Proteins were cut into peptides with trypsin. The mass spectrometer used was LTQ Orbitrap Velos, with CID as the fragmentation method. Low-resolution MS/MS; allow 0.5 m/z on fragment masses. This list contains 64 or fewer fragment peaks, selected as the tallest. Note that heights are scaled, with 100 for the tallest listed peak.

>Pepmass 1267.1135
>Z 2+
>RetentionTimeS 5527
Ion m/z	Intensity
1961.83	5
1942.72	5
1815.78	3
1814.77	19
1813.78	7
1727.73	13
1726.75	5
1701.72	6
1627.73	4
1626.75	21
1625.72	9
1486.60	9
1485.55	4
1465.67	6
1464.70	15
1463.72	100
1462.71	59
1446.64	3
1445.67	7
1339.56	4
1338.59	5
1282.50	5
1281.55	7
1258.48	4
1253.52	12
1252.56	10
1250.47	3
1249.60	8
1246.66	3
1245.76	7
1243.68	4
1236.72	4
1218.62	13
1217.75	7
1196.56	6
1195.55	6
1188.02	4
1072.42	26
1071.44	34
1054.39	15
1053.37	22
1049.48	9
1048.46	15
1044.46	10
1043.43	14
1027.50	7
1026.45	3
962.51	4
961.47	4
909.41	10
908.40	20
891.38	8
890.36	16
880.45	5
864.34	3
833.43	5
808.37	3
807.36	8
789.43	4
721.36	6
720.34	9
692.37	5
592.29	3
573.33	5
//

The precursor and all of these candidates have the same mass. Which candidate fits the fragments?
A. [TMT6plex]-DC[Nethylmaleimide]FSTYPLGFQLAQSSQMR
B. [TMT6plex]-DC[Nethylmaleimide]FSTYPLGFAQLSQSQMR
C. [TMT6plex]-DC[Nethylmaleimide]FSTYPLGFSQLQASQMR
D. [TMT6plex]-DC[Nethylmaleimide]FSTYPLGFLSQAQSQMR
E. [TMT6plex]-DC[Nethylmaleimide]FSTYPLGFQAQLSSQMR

[TMT6plex]-DC[Nethylmaleimide]FSTYPLGFSQLQASQMR, choice C.

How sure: 0.99
Peak labels:
m/z 592.29: y5
m/z 833.43: y7
m/z 961.47: y8
m/z 1048.46: y9
m/z 1195.55: y10
m/z 1252.56: y11
m/z 1462.71: y13
m/z 1625.72: y14
m/z 1726.75: y15
m/z 573.33: b2
m/z 807.36: b4
m/z 908.40: b5
m/z 1071.44: b6
m/z 1281.55: b8
m/z 1338.59: b9
m/z 1485.55: b10
m/z 1445.67: y13-NH3
m/z 789.43: b4-H2O
m/z 890.36: b5-H2O
m/z 1053.37: b6-H2O
m/z 692.37: a3
m/z 880.45: a5
m/z 1043.43: a6
m/z 1253.52: a8
m/z 720.34: y6 or b3
m/z 808.37: b4 M+1
m/z 909.41: b5 M+1
m/z 1049.48: y9 M+1
m/z 1054.39: b6-H2O M+1
m/z 1072.42: b6 M+1
m/z 1282.50: b8 M+1
m/z 1339.56: b9 M+1
m/z 1446.64: y13-NH3 M+1